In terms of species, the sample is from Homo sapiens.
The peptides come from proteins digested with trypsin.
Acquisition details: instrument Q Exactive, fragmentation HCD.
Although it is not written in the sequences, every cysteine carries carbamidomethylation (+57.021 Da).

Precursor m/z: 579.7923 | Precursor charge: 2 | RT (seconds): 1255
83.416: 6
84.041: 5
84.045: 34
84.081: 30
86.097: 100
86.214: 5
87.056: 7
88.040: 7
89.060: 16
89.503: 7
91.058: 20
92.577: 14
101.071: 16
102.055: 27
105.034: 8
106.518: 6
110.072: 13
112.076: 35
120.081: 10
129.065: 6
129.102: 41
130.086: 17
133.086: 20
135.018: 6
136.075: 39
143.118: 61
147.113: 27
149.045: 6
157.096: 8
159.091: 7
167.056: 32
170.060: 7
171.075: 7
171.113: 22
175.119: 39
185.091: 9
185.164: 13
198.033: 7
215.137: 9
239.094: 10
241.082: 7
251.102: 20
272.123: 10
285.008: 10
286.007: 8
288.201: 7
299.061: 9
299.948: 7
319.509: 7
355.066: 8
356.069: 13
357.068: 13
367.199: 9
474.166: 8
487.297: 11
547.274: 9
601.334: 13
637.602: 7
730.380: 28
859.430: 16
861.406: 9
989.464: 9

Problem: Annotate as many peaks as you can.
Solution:
175.119,y(1)+ +R
288.201,y(2)+ +L
487.297,y(4)+ +AQ
601.334,y(5)+ +N
730.380,y(6)+ +E
859.430,y(7)+ +E
171.113,b(2)+ +GL
143.118,a(2)+
84.045,imm E-H2O
86.097,imm L/I
87.056,imm N
101.071,imm Q
102.055,imm E

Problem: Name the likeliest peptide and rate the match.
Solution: GLEEENAQLR (99%)

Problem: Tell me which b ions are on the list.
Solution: b2.

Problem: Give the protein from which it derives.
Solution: Pre-B-cell leukemia transcription factor-interacting protein 1 (PBXIP1, Q96AQ6), residues 305 to 314.